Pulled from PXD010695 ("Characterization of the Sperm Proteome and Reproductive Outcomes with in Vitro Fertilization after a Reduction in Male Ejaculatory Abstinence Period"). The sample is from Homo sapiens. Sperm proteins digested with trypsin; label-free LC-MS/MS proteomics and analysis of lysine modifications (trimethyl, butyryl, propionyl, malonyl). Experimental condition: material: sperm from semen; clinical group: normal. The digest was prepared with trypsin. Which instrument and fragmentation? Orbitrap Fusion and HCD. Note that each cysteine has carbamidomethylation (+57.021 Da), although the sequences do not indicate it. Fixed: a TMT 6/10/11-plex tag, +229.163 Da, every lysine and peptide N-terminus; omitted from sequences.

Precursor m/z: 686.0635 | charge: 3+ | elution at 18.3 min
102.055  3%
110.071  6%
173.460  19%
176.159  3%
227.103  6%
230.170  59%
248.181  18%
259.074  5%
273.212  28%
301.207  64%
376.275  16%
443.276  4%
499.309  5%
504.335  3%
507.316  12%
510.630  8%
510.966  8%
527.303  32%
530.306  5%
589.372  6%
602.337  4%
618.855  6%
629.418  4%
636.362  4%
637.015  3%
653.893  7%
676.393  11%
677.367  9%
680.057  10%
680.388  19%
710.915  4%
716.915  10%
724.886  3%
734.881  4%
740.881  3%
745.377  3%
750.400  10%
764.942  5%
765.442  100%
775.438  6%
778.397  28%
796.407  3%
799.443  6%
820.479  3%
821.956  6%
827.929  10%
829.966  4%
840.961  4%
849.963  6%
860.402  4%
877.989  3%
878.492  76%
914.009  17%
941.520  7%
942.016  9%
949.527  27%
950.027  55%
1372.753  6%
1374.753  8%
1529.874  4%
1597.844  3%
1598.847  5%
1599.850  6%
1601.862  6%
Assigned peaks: 102.055: E immonium | 227.103: internal-PE | 230.170: tag ion | 273.212: a1 | 301.207: b1 | 376.275: y1 | 499.309: a3 | 507.316: y2 | 510.630: y9 3+ | 510.966: y9 3+ iso1 | 527.303: b3 | 589.372: b7 2+ | 618.855: y6 2+ | 636.362: y3 | 653.893: b8 2+ | 680.057: parent-H2O 3+ | 680.388: parent-NH3 3+ | 710.915: b9 2+ | 716.915: y8 2+ | 750.400: y4 | 765.442: y9 2+ | 775.438: b10 2+ | 820.479: b6 | 829.966: y10 2+ | 840.961: b11 2+ | 878.492: y11 2+ | 1529.874: y9
What it could be:
* APEPPVKENEMK [99%]
Mods: only the fixed ones | Chemical formula: C83[13C]12H157N18[15N]3O26S | Bond coverage: 10 of 11 | Source protein: Maestro heat-like repeat-containing protein family member 2B (MROH2B, Q7Z745) | Position in protein: 287-298 | Taxon: Homo sapiens | Residues whose order the peaks leave open: P5-V6